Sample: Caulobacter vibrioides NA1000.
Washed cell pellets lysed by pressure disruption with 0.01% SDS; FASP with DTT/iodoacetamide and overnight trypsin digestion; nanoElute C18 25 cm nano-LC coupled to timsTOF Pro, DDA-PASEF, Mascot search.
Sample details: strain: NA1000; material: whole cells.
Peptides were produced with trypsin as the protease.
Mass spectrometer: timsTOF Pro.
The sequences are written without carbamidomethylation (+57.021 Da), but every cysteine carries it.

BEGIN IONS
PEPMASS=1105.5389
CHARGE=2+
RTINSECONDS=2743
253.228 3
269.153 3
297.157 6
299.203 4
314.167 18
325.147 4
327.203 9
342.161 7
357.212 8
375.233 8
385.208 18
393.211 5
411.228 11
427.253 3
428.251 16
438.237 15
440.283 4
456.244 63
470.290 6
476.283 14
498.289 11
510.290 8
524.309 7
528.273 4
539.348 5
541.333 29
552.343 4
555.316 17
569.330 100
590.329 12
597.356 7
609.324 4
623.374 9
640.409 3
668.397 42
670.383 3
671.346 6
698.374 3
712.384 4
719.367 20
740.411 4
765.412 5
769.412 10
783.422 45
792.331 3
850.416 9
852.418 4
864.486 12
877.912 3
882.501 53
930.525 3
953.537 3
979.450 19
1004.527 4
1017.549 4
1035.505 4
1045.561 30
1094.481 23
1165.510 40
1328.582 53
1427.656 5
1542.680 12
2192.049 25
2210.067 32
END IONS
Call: AALEALVDVYADEMENTTVR (0.70) or AALEAIVDVYADEMENTTVR (0.30)
Precursor neutral mass: 2209.063 Da
Peaks accounted for under the best match:
mz,ion
357.21,a4
375.23,y3
385.21,b4
427.25,int. LEAL
428.25,a5
438.24,b5-H2O
456.24,b5
476.28,y4
541.33,a6
569.33,b6
590.33,y5
668.40,b7
719.37,y6
765.41,b8-H2O
783.42,b8
850.42,y7
864.49,b9-H2O
877.91,y15²⁺
882.50,b9
979.45,y8
1045.56,b10
1094.48,y9
1165.51,y10
1328.58,y11
1427.66,y12
1542.68,y13
2210.07,prec